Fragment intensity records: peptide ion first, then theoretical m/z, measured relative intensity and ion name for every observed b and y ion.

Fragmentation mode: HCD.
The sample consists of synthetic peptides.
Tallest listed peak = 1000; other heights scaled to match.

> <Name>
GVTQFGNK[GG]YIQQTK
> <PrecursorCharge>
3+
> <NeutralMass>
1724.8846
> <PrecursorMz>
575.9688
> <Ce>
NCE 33
|Product m/z|relative abundance|Ion|
|:---|:---|:---|
|617.362|1000|y5|
|780.425|1000|y6|
|504.278|700|y4|
|670.852|440|y10²⁺|
|157.097|430|b2|
|248.160|320|y2|
|1193.627|320|y9|
|376.219|310|y3|
|1340.696|280|y10|
|785.405|180|y12²⁺|
|147.113|160|y1|
|1022.563|160|y7|
|511.785|150|y7²⁺|
|258.145|110|b3|
|568.807|110|y8²⁺|
|790.397|110|b13²⁺|
|597.317|100|y9²⁺|
|1136.606|90|y8|
|533.272|70|b5|
|946.474|50|b8|
|309.184|30|y5²⁺|
|386.203|20|b4|
|704.336|20|b7|

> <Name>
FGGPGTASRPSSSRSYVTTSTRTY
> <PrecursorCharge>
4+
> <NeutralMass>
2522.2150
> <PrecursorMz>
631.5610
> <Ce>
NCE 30
|Product m/z|relative abundance|Ion|
|:---|:---|:---|
|792.723|1000|y23³⁺|
|773.716|530|y22³⁺|
|722.358|360|y20³⁺|
|754.708|320|y21³⁺|
|205.097|220|b2|
|669.668|130|y18³⁺|
|703.350|110|y19³⁺|
|262.119|90|b3|
|627.310|80|y5|
|182.081|50|y1|
|645.989|50|y17³⁺|
|829.405|30|y7|
|846.913|30|y15²⁺|
|728.357|20|y6|
|847.916|10|b17²⁺|

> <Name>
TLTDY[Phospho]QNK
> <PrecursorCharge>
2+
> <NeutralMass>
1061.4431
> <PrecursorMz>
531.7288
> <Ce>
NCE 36
|Product m/z|relative abundance|Ion|
|:---|:---|:---|
|848.319|1000|y6|
|215.139|470|b2|
|632.244|360|y4|
|747.271|310|y5|
|261.156|260|y2|
|389.214|90|y3|
|147.113|70|y1|
|424.663|60|y6²⁺|
|316.187|30|b3|
|961.403|20|y7|

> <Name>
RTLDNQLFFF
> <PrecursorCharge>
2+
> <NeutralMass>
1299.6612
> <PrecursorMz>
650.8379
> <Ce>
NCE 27
|Product m/z|relative abundance|Ion|
|:---|:---|:---|
|988.521|1000|b8|
|313.155|600|y2|
|841.453|540|b7|
|728.369|270|b6|
|421.230|160|b7²⁺|
|166.086|140|y1|
|364.688|130|b6²⁺|
|1135.589|110|b9|
|486.267|70|b4|
|494.764|70|b8²⁺|
|460.223|40|y3|
|600.310|30|b5|
|568.298|20|b9²⁺|

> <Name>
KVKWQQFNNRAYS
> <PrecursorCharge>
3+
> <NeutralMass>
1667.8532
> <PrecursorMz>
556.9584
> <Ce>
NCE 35
|Product m/z|relative abundance|Ion|
|:---|:---|:---|
|724.337|1000|y6|
|871.406|660|y7|
|610.294|400|y5|
|106.050|340|y1|
|228.171|260|b2|
|721.352|240|y11²⁺|
|999.464|240|y8|
|335.705|200|b5²⁺|
|269.113|180|y2|
|700.881|140|b11²⁺|
|770.886|140|y12²⁺|
|496.251|120|y4|
|271.676|100|b4²⁺|
|670.404|100|b5|
|1127.523|100|y9|
|665.362|80|b10²⁺|
|356.266|60|b3|
|542.345|60|b4|
|782.413|60|b12²⁺|
|1313.602|60|y10|
|798.462|20|b6|

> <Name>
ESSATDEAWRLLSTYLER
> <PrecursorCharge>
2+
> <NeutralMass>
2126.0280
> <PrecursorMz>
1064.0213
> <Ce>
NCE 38
|Product m/z|relative abundance|Ion|
|:---|:---|:---|
|768.912|1000|y12²⁺|
|175.119|820|y1|
|704.391|330|y11²⁺|
|994.557|320|y8|
|768.389|240|y6|
|881.473|240|y7|
|999.500|210|y17²⁺|
|580.309|110|y4|
|304.162|80|y2|
|681.357|80|y5|
|217.082|70|b2|
|417.246|60|y3|
|826.426|60|y13²⁺|
|304.114|30|b3|
|375.151|30|b4|
|668.872|30|y10²⁺|
|1359.654|30|b12|
|575.833|20|y9²⁺|
|591.226|20|b6|
|791.305|20|b8|